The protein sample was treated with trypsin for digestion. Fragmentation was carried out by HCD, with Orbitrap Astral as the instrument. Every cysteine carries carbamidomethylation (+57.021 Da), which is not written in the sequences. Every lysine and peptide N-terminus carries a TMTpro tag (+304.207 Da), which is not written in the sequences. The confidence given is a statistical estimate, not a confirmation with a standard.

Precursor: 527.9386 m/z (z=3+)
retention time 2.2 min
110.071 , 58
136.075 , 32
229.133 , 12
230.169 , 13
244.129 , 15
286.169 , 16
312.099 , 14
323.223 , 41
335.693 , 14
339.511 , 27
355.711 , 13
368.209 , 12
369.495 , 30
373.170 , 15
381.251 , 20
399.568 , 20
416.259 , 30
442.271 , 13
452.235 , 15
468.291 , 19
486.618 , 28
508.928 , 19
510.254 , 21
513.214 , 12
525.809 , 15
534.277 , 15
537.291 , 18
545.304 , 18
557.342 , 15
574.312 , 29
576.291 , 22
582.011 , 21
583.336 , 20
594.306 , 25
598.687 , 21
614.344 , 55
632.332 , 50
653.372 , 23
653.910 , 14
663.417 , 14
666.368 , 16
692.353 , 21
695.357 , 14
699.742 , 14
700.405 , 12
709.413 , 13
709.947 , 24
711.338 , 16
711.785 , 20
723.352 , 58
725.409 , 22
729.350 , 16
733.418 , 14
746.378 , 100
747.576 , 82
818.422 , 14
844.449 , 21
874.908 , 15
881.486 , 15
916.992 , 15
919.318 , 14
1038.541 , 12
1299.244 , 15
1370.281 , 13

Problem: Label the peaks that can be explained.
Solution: 229.133: y2-NH3; 416.259: y4; 545.304: y5; 576.291: b3-H2O; 594.306: b3; 632.332: y6; 695.357: a4; 723.352: b4; 729.350: y7-NH3; 746.378: y7; 818.422: b5-H2O

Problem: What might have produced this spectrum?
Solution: SDSELNSEVAAR
Match confidence: firm, 99%

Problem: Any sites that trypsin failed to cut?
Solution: No.

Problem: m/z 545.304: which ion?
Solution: Peak m/z 545.304 -> y5: the last 5 residues (EVAAR), charge 1+.